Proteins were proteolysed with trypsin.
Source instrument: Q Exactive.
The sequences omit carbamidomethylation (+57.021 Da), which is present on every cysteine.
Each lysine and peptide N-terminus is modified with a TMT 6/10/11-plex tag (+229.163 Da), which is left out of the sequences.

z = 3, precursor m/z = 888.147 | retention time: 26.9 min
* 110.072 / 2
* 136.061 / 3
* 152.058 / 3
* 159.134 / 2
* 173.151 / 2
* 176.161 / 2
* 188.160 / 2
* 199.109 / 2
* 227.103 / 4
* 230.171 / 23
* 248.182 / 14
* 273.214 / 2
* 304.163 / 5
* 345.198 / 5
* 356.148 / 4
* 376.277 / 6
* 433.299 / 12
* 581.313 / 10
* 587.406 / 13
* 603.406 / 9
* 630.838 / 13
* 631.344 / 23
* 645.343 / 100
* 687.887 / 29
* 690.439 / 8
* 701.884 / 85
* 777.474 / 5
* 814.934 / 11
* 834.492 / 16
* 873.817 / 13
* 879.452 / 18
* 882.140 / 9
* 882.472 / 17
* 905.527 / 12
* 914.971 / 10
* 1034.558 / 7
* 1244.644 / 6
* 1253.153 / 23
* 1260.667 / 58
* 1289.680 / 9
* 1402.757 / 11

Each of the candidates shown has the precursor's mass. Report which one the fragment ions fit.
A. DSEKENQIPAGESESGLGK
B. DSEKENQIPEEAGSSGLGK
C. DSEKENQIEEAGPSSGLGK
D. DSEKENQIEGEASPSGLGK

Option B. Matched b and y ion counts: 12 for A, 18 for B, 13 for C and 12 for D.

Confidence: very strong, 99%
Fragment matches: int. PE-CO 199.109, int. PE 227.103, cleaved tag 230.171, b1 345.198, int. PEE 356.148, y1 376.277, y2 433.299, b6 2+ 581.313, y4 603.406, y11 2+ 630.838, b7 2+ 645.343, y5 690.439, b8 2+ 701.884, y6 777.474, b10 2+ 814.934, y7 834.492, b11 2+ 879.452, prec-H2O 3+ 882.140, prec-NH3 3+ 882.472, y8 905.527, b12 2+ 914.971, y11 1260.667, b7 1289.680, b8 1402.757